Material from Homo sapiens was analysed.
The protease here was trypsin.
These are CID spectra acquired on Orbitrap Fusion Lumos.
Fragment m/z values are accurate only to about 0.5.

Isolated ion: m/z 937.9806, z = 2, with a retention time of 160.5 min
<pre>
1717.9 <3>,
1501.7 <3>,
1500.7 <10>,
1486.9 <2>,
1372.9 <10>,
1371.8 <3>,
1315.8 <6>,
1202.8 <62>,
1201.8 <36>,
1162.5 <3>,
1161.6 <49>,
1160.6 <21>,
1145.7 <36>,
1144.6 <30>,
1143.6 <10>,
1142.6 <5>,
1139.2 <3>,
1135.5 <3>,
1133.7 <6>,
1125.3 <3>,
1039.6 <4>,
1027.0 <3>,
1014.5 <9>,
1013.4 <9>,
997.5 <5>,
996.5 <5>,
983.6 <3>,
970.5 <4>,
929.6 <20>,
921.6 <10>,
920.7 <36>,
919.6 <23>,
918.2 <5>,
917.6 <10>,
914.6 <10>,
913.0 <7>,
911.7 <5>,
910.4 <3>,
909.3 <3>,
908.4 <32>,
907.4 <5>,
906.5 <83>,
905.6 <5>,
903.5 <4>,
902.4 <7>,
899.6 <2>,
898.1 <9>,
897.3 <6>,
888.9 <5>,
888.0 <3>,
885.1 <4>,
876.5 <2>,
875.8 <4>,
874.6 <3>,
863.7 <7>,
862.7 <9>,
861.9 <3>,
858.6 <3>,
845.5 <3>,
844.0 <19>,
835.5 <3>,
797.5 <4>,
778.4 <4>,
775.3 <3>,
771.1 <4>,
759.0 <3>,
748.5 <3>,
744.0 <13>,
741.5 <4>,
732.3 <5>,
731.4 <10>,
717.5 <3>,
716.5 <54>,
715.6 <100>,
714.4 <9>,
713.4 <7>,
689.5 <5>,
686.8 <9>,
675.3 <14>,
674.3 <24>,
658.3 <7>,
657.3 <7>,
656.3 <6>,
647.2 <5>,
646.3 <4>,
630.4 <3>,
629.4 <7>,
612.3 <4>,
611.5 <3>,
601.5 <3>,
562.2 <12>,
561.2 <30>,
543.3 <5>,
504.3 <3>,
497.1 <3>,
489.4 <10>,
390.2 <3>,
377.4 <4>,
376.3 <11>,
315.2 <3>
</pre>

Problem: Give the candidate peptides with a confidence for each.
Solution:
* [+42.0106]-M[+15.9949]EANGLGPQGFPELK[+229.1629] (99%)

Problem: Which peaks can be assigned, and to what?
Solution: 376.3: y1; 489.4: y2; 715.6: y4; 862.7: y5; 919.6: y6; 1144.6: y8; 1201.8: y9; 1371.8: y11; 686.8: y11^2+; 390.2: b3; 504.3: b4; 561.2: b5; 674.3: b6; 731.4: b7; 1013.4: b10; 1160.6: b11; 845.5: y5-NH3; 543.3: b5-H2O; 656.3: b6-H2O; 657.3: b6-NH3; 714.4: b7-NH3; 996.5: b10-NH3; 1142.6: b11-H2O; 1143.6: b11-NH3; 646.3: a6; 377.4: y1 13C; 562.2: b5 13C; 675.3: b6 13C; 716.5: y4 13C; 732.3: b7 13C

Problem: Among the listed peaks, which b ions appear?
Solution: b3, b4, b5, b6, b7, b10 and b11.

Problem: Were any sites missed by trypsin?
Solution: It has none.